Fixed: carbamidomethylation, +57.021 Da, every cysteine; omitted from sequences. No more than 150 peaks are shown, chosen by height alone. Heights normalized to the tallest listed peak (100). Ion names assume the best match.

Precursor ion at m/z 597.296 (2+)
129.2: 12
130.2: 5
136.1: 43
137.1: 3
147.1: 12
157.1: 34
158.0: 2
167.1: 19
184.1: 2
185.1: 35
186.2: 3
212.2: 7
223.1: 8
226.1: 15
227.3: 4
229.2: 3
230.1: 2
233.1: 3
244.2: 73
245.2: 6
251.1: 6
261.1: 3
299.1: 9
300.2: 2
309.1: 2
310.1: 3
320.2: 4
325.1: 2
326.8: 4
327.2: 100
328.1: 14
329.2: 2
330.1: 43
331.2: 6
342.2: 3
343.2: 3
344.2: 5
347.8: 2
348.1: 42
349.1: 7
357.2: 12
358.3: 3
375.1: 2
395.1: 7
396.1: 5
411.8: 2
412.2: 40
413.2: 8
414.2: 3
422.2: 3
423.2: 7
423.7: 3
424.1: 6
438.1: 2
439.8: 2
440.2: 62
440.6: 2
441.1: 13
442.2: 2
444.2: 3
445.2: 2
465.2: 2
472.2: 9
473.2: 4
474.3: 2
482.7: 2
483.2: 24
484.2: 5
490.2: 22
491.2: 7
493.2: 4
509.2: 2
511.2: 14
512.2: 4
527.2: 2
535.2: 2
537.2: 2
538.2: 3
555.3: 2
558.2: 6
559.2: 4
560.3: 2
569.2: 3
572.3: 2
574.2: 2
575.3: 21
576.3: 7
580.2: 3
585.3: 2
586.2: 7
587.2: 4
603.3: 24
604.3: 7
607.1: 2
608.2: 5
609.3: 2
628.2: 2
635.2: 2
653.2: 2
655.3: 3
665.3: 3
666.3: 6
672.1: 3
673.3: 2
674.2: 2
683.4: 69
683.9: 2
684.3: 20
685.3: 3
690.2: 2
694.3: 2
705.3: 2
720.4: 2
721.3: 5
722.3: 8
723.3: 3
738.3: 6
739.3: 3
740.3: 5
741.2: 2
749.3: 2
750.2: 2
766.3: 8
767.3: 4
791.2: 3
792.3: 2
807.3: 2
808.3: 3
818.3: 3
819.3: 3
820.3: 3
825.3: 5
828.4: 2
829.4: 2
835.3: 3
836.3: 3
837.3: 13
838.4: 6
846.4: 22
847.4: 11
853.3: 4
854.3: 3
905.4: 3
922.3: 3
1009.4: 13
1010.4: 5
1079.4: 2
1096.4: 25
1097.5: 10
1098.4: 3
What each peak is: 136.1: immonium Y; 147.1: y1+; 157.1: a2+; 167.1: b2-H2O+; 185.1: b2+; 226.1: y2-H2O+; 244.2: y2+; 320.2: a3+; 330.1: b3-H2O+; 348.1: b3+; 357.2: y3+; 358.3: y3+ iso1; 472.2: y4+; 483.2: a4+; 493.2: b4-H2O+; 511.2: b4+; 512.2: b4+ iso1; 608.2: b5+; 609.3: b5+ iso1; 666.3: y6-NH3+; 683.4: y6+; 705.3: b6-NH3+; 722.3: b6+; 723.3: b6+ iso1; 819.3: b7-H2O+; 829.4: y7-NH3+; 837.3: b7+; 838.4: b7+ iso1; 846.4: y7+; 847.4: y7+ iso1; 1009.4: y8+; 1010.4: y8+ iso1; 1096.4: y9+; 1097.5: y9+ iso1
Assignment: PSYYPNDIPK [very strong]
PTMs: none
Theoretical neutral mass: 1192.5764 Da
Share of listed intensity explained: 47%
Source protein: VWFA domain-containing protein (Tery_3508, Q10YS6)
Position in protein: 155-164
Measured neutral mass: 1192.577 Da
Residues whose order the peaks leave open: none

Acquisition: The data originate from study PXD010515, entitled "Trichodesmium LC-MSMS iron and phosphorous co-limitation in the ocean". The sample comes from Trichodesmium erythraeum IMS101. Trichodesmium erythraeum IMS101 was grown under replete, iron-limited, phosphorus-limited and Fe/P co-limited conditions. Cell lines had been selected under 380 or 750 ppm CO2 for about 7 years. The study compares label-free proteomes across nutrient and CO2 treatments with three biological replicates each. Sample conditions: strain: IMS101. The digestion used trypsin. Acquisition was done on Orbitrap Fusion. Expect fragment mass errors of up to 0.5 m/z.